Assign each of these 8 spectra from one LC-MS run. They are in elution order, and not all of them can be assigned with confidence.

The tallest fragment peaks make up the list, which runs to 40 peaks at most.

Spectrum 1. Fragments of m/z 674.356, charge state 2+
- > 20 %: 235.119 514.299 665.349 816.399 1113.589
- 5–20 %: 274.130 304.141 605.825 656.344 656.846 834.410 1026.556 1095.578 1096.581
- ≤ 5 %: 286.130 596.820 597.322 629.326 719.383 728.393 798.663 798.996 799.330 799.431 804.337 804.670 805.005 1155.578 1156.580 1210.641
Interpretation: HPSNIAVDPIER (very high)
PTMs: none | Theoretical neutral mass: 1346.6943 Da | Bonds covered: 7 of 11 | Measured neutral mass: 1346.697 Da
Labelled peaks: 514.299: y4 | 665.349: precursor-18^2+ | 816.399: b8-18 | 1113.589: y10 | 235.119: b2 | 1026.556: y9 | 834.410: b8 | 605.825: y11^2+ | 1096.581: y10-18 iso1 | 1095.578: y10-18 | 304.141: b3-18 | 799.431: y7 | 629.326: y5 | 728.393: y6 | 1156.580: b11-18 iso1 | 597.322: y11-18^2+ iso1 | 719.383: b7 | 1155.578: b11-18 | 1210.641: y11 | 596.820: y11-18^2+

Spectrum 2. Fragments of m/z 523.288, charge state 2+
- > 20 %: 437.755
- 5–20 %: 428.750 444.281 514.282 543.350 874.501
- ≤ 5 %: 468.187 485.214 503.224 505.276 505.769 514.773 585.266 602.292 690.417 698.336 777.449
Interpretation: unassigned
Measured neutral mass: 1044.561 Da

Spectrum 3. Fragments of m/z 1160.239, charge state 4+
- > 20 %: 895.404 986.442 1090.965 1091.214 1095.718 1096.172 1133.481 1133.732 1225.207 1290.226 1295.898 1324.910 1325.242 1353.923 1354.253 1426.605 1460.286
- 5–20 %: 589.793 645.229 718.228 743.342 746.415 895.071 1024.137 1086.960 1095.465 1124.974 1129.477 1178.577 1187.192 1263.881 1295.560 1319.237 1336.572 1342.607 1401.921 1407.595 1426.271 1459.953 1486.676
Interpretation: TC[Carbamidomethyl]TGC[Carbamidomethyl]SSPDNGGC[Carbamidomethyl]SQIC[Carbamidomethyl]LPLRPGSWEC[Carbamidomethyl]DC[Carbamidomethyl]FPGYDLQSDRK (low)
Measured neutral mass: 4636.927 Da
Labelled peaks: 895.404: y22^3+ iso1 | 746.415: y6 | 1178.577: y10 | 743.342: y12^2+ | 1295.560: y33^3+ | 895.071: y22^3+ | 589.793: y10^2+

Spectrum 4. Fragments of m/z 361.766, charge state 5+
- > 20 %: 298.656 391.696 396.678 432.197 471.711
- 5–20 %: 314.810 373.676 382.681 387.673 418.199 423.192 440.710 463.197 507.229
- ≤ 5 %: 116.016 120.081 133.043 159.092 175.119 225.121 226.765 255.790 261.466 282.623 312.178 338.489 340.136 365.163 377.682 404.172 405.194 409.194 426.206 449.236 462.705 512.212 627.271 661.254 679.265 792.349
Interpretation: C[Carbamidomethyl]HFFSLAC[Carbamidomethyl]WFHHR (very high)
PTMs: carbamidomethylation on C1 and carbamidomethylation on C8 | Theoretical neutral mass: 1803.7875 Da | Bonds covered: 9 of 12 | Measured neutral mass: 1803.794 Da
Labelled peaks: 391.696: y5^2+ | 471.711: y6^2+ | 432.197: b7^2+ | 298.656: y4^2+ | 396.678: b6^2+ | 314.810: y6^3+ | 387.673: b6-18^2+ | 423.192: b7-18^2+ | 463.197: y6-17^2+ | 507.229: y7^2+ | 312.178: y2 | 338.489: y7^3+ | 133.043: a1 | 449.236: y3 | 159.092: W immonium | 792.349: b6 | 225.121: y3^2+ | 512.212: b8^2+ | 120.081: F immonium | 405.194: y9^3+ | 679.265: b5 | 175.119: y1 | 661.254: b5-18 | 340.136: b5^2+ | 261.466: y5^3+

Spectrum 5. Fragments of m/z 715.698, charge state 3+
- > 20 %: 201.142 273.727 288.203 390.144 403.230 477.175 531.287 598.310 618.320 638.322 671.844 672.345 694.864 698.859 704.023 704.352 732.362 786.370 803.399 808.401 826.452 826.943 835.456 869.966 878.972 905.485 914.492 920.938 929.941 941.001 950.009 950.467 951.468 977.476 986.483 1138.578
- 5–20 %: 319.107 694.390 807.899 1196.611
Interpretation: SC[Carbamidomethyl]AASGPQPLLLFANSQDIR (very high)
PTMs: carbamidomethylation on C2 | Theoretical neutral mass: 2144.0684 Da | Bonds covered: 10 of 19 | Measured neutral mass: 2144.072 Da
Labelled peaks: 288.203: y2 | 732.362: y6 | 905.485: y17-17^2+ | 941.001: y18-17^2+ | 403.230: y3 | 803.399: y7 | 618.320: y5 | 390.144: b4 | 869.966: y16-17^2+ | 477.175: b5 | 531.287: y4 | 950.467: y8 | 786.370: y7-17 | 319.107: b3

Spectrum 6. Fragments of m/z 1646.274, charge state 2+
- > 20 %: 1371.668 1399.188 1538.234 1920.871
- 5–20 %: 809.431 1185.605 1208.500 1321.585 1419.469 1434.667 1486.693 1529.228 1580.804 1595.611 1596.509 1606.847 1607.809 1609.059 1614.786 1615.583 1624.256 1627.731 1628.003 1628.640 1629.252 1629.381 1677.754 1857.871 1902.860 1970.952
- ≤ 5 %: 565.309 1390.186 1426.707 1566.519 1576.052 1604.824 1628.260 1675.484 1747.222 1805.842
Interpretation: TDYDNFLMAHLINEKDGETFQLMGLYGR (high)
PTMs: none | Theoretical neutral mass: 3290.5376 Da | Bonds covered: 11 of 27 | Measured neutral mass: 3290.533 Da
Labelled peaks: 1371.668: y12 | 1538.234: y26^2+ | 1920.871: b16 | 1399.188: y24^2+ | 1486.693: y13 | 1857.871: y16 | 1902.860: b16-18 | 1434.667: b12 | 1185.605: y10 | 1321.585: b11 | 1614.786: y14 | 1208.500: b10 | 1529.228: y26-18^2+ | 1970.952: y17 | 809.431: y7 | 1677.754: b14 | 1390.186: y24-18^2+ | 1805.842: b15 | 565.309: y5

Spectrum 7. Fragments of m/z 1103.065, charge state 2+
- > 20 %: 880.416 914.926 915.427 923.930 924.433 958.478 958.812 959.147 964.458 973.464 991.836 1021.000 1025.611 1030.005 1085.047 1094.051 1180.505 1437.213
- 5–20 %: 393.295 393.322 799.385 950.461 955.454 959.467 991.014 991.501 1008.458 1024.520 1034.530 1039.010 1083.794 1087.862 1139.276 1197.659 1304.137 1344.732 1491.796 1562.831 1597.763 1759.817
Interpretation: HSLSSMAFFGDRIFYSVLK (very high)
PTMs: none | Theoretical neutral mass: 2204.1088 Da | Bonds covered: 11 of 18 | Measured neutral mass: 2204.115 Da
Labelled peaks: 1030.005: b18^2+ | 964.458: b17-18^2+ | 1025.611: y8 | 1180.505: b11 | 915.427: b16-18^2+ iso1 | 973.464: b17^2+ | 1021.000: b18-18^2+ | 914.926: b16-18^2+ | 924.433: b16^2+ iso1 | 880.416: b15^2+ | 1094.051: precursor-18^2+ | 923.930: b16^2+ | 1197.659: y10 | 1034.530: y18^2+ | 1491.796: y12 | 1008.458: b9 | 1759.817: b15 | 991.014: y17^2+ | 1344.732: y11 | 1562.831: y13

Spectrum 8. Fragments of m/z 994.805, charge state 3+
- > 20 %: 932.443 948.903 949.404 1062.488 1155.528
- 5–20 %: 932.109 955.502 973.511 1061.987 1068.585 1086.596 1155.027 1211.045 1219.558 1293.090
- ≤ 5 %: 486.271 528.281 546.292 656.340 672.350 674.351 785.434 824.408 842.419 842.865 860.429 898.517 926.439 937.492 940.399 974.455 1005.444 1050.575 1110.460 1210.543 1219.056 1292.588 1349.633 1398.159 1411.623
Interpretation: TSPIFQWLIPDSADTTVTSTHC[Carbamidomethyl]AYDR (high)
PTMs: carbamidomethylation on C22 | Theoretical neutral mass: 2981.3865 Da | Bonds covered: 10 of 25 | Measured neutral mass: 2981.393 Da
Labelled peaks: 949.404: y17^2+ iso1 | 948.903: y17^2+ | 1155.528: y20^2+ iso1 | 1062.488: y19^2+ iso1 | 1061.987: y19^2+ | 932.109: y24^3+ | 1155.027: y20^2+ | 1086.596: b9 | 1211.045: y21-17^2+ iso1 | 1068.585: b9-18 | 955.502: b8-18 | 1219.558: y21^2+ iso1 | 973.511: b8 | 1210.543: y21-17^2+ | 1292.588: y22^2+ | 1005.444: y18^2+ | 842.419: b7-18 | 1110.460: y9 | 860.429: b7 | 674.351: b6 | 1219.056: y21^2+ | 842.865: y15^2+ | 486.271: internal-PIFQ | 528.281: b5-18 | 656.340: b6-18 | 785.434: internal-PIFQWL | 546.292: b5 | 1411.623: y12 | 672.350: internal-PIFQW

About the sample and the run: Species sampled: Mus musculus. Digestion protease: trypsin. Data were collected with CID fragmentation on LTQ Orbitrap.